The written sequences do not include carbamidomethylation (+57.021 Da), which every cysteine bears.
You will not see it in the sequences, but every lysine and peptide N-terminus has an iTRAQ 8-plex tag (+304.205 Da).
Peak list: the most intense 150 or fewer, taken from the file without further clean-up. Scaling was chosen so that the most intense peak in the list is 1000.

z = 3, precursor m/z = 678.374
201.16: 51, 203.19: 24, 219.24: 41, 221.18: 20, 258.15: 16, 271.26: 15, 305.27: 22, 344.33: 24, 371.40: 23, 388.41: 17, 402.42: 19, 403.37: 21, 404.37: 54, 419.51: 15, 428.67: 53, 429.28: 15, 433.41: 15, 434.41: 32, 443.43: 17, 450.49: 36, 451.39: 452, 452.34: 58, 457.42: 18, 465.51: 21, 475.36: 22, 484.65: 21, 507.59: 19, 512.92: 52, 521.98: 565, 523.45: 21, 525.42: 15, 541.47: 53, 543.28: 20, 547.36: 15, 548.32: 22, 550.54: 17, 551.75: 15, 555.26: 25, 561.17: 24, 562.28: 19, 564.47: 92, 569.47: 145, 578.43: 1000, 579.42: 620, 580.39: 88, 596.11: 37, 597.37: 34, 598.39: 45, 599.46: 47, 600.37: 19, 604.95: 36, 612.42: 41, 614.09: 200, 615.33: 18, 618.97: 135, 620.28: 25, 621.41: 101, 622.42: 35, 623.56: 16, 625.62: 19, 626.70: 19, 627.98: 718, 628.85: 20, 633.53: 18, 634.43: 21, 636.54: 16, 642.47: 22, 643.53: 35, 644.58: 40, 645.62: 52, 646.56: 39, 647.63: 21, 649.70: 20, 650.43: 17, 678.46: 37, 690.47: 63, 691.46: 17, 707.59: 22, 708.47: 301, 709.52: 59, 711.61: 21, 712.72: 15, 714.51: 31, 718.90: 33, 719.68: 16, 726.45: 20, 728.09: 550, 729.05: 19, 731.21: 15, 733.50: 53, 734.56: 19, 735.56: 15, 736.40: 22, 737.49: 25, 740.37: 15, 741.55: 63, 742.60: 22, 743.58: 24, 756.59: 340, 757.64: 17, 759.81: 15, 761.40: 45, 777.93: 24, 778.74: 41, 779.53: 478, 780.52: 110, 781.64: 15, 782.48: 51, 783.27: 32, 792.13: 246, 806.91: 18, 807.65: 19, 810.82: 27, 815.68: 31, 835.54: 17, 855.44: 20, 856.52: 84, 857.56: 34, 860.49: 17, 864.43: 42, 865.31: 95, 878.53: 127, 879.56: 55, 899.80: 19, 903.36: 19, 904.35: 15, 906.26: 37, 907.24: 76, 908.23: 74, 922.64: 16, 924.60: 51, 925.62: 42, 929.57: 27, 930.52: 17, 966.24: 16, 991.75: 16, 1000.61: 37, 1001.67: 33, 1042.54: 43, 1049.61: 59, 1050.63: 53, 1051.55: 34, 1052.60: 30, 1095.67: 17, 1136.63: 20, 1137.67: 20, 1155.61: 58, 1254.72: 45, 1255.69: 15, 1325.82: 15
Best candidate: VHAEN[Deamidated]GELVAEGAK
ID confidence: 95%
Formula: C74[13C]14H145N23[15N]2O29
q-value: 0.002
Assignments: 578.43 -> b8^2+, 627.98 -> b9^2+, 579.42 -> y3, 521.98 -> b7^2+, 728.09 -> b11^2+, 779.53 -> y5, 451.39 -> y1, 756.59 -> b12^2+, 708.47 -> y4, 792.13 -> b13^2+, 569.47 -> b8-H2O^2+, 618.97 -> b9-H2O^2+, 878.53 -> y6, 780.52 -> y5 isotope, 580.39 -> y3 isotope, 856.52 -> b5, 741.55 -> b4, 690.47 -> y4-H2O, 709.52 -> y4 isotope, 452.34 -> y1 isotope, 1155.61 -> b8, 879.56 -> y6 isotope, 404.37 -> b1, 541.47 -> b2, 1254.72 -> b9, 1042.54 -> b7, 612.42 -> b3, 857.56 -> b5 isotope, 742.60 -> b4 isotope, 691.46 -> y4-H2O isotope, 1255.69 -> b9 isotope

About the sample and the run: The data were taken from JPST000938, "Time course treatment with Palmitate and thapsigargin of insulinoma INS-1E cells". The sample was obtained from Rattus rattus. The sample: material: INS-1E insulinoma cells; strain: INS-1E. Enzymatic digestion was performed using trypsin. Recorded with CID fragmentation (instrument: LTQ Orbitrap Velos). The fragment scans are low resolution (about ±0.5 m/z).